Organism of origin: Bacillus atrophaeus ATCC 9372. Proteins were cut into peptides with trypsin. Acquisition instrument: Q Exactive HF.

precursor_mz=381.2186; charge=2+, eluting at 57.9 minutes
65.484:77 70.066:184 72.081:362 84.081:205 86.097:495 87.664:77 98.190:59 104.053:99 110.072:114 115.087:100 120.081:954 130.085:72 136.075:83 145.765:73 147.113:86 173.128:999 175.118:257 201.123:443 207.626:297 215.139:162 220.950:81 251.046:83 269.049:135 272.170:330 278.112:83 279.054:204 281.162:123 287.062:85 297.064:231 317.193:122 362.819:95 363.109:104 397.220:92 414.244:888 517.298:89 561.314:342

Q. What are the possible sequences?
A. SLFPAAR, good, 95%

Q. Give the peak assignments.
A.
- y1, 175.12
- y3, 317.19
- y4, 414.24
- y4++, 207.63
- y5, 561.31
- y5++, 281.16
- b2, 201.12
- y4-NH3, 397.22
- a2, 173.13
- immonium P, 70.07
- immonium L/I, 86.10
- immonium F, 120.08

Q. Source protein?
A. DNA 3'-5' helicase IV (BATR1942_14680, A0ABN3ZG60), residues 561 to 567.

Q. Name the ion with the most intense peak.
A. Peak at m/z 173.128, assigned a2: the first 2 residues (SL), charge 1+, minus CO.

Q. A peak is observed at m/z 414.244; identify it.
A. mz=414.244; ion=y4; description=the last 4 residues (PAAR), charge 1+